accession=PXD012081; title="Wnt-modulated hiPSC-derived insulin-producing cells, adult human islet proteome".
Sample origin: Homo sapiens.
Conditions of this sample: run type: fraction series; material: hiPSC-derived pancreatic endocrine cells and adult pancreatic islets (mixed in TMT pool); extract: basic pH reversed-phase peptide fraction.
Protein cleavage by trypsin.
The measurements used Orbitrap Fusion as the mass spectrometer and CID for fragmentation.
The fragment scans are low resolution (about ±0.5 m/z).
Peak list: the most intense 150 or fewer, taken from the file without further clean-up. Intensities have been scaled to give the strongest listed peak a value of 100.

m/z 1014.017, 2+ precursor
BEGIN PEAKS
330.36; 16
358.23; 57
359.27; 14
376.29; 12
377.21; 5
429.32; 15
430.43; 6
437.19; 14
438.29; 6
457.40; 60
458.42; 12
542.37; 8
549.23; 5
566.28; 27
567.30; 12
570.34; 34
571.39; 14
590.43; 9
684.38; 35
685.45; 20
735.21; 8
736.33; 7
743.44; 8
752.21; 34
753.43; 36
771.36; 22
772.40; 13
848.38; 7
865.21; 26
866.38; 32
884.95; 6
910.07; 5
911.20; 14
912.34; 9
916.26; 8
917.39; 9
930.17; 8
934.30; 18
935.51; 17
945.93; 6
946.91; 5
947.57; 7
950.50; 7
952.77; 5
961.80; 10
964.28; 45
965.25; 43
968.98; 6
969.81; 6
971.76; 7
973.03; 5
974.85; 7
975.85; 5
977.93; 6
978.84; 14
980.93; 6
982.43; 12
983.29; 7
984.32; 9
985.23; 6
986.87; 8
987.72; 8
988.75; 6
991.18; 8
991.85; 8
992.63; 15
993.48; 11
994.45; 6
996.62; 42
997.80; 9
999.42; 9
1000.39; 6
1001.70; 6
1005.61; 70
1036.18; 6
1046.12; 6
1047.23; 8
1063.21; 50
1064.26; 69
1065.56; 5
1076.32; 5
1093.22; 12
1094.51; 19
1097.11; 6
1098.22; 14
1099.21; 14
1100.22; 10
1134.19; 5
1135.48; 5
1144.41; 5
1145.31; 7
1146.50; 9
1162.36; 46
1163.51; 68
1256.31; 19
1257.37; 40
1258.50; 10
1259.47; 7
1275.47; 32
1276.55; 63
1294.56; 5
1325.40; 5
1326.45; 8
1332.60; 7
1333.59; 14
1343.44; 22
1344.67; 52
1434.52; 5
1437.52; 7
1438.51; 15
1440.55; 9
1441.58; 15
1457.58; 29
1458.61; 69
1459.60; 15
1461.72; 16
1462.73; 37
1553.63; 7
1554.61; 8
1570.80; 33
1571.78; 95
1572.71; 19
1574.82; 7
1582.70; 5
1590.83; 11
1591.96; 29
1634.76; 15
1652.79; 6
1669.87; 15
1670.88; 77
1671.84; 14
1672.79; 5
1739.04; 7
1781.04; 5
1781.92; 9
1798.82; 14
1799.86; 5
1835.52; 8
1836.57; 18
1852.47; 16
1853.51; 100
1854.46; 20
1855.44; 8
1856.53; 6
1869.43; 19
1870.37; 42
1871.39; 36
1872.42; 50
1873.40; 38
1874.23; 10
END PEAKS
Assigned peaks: 437.19 is y3 +FDR, 566.28 is y4 +E, 752.21 is y6 +GE, 865.21 is y7 +L, 964.28 is y8 +V, 1093.22 is y9 +E, 1256.31 is y10 +Y, 1343.44 is y11 +S, 1457.58 is y12 +N, 1570.80 is y13 +L, 1669.87 is y14 +V, 358.23 is b1 +[+229.1629]-Q, 457.40 is b2 +V, 570.34 is b3 +L, 684.38 is b4 +N, 771.36 is b5 +S, 934.30 is b6 +Y, 1162.36 is b8 +EV, 1275.47 is b9 +L, 1332.60 is b10 +G, 1461.72 is b11 +E, 1590.83 is b12 +E, 549.23 is y4-NH3, 735.21 is y6-NH3, 848.38 is y7-NH3, 1076.32 is y9-NH3, 1325.40 is y11-H2O, 1326.45 is y11-NH3, 1440.55 is y12-NH3, 1553.63 is y13-NH3, 1652.79 is y14-NH3, 753.43 is b5-H2O, 916.26 is b6-H2O, 917.39 is b6-NH3, 1144.41 is b8-H2O, 429.32 is a2, 542.37 is a3, 743.44 is a5, 359.27 is b1 isotope, 438.29 is y3 isotope, 458.42 is b2 isotope, 567.30 is y4 isotope, 571.39 is b3 isotope, 685.45 is b4 isotope, 772.40 is b5 isotope, 1554.61 is y13-NH3 isotope
Potential peptides:
#1 [+229.1629]-QVLNSYEVLGEEFDR [99%]
Elemental formula: C87[13C]4H140N21[15N]O30 | Calculated monoisotopic mass: 2026.0210 Da | Intensity explained: 31% | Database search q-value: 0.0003 | Protein match: HAUS augmin-like complex subunit 4 (HAUS4, Q9H6D7) | Location: 322-336 | Protein's organism: Homo sapiens | Precursor neutral mass: 2026.019 Da